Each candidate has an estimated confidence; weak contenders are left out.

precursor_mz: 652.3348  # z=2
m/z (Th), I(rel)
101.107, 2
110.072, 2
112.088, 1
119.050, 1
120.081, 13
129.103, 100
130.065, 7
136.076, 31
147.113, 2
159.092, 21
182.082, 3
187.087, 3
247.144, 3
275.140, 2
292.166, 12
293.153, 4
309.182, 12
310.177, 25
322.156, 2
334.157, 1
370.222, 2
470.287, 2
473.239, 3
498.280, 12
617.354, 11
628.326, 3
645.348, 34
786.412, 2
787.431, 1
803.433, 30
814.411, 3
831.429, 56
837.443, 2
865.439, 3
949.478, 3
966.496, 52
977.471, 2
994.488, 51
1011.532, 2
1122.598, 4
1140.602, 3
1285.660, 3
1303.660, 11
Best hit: RVNQFWYKY (almost certain, 99%)
Chemical formula: C64H86N16O14
Theoretical neutral mass: 1302.6509 Da
Share of listed intensity explained: 71%
Cleavages seen: 6 of 8
Precursor neutral mass: 1302.655 Da
Peak annotations:
m/z 101.107: imm(K)
m/z 112.088: imm(R-17)
m/z 120.081: imm(F)
m/z 136.076: imm(Y)
m/z 159.092: imm(W)
m/z 182.082: y1
m/z 292.166: y2-18
m/z 293.153: y2-17
m/z 310.177: y2
m/z 334.157: internal FW
m/z 370.222: b3
m/z 470.287: a4
m/z 473.239: y3
m/z 498.280: b4
m/z 617.354: a5
m/z 628.326: b5-17
m/z 645.348: b5
m/z 803.433: a6
m/z 814.411: b6-17
m/z 831.429: b6
m/z 966.496: a7
m/z 977.471: b7-17
m/z 994.488: b7
m/z 1122.598: b8
m/z 1303.660: prec

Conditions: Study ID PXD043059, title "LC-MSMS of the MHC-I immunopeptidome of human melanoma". Biological source: Homo sapiens. Conditions of this sample: extract: MHC class I immunoprecipitated peptides. These are peptides measured without any protease digest. Spectra were acquired on orbitrap.